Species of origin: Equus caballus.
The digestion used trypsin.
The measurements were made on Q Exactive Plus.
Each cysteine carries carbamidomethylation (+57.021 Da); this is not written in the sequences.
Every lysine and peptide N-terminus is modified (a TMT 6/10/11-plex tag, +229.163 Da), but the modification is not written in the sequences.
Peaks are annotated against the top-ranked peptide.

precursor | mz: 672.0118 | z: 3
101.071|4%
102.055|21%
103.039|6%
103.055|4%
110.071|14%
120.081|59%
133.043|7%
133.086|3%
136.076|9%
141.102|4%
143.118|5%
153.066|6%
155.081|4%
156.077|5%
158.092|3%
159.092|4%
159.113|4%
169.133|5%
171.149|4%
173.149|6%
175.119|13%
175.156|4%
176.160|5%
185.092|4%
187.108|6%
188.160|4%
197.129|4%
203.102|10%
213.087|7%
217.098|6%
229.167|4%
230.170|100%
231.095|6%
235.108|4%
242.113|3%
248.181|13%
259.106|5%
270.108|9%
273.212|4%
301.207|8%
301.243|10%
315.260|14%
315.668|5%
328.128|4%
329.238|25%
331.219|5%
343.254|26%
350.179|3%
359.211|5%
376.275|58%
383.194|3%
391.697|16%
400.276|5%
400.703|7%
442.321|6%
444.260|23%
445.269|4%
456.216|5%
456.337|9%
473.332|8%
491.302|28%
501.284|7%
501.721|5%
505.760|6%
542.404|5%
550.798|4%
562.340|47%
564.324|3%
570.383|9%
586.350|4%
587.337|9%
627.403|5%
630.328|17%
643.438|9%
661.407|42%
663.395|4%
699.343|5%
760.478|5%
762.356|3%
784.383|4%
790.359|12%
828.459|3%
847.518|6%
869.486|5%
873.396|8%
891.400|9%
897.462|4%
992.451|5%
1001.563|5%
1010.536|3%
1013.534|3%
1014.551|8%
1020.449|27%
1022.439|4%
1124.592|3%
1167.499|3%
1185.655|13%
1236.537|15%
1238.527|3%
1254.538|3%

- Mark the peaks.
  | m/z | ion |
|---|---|
| 376.28 | y1 +K |
| 491.30 | y2 +D |
| 562.34 | y3 +A |
| 661.41 | y4 +V |
| 760.48 | y5 +V |
| 329.24 | b1 +V |
| 444.26 | b2 +N(+0.98) |
| 501.28 | b3 +G |
| 630.33 | b4 +E |
| 790.36 | b5 +C |
| 891.40 | b6 +T |
| 1020.45 | b7 +E |
| 1254.54 | b9 +FS |
| 873.40 | b6-18 |
| 1236.54 | b9-18 |
| 301.24 | a1 |
| 992.45 | a7 |
| 159.11 | internal-SV-28 |
| 187.11 | internal-SV |
| 203.10 | internal-TE-28 |
| 213.09 | internal-TE-18 |
| 217.10 | internal-FS-18 |
| 231.10 | internal-TE |
| 235.11 | internal-FS |
| 102.06 | imm(E) |
| 120.08 | imm(F) |
| 133.04 | imm(C(cam)) |
| 230.17 | intact tag |

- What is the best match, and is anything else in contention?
  1) VN(+0.98)GECTEFSVVADK (confidence 99%)

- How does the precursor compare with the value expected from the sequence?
  The mass error is +0.3 ppm, as the calculated m/z is 672.0116.

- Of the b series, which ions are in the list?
  b1, b2, b3, b4, b5, b6, b7 and b9.

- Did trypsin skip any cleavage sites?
  No missed sites.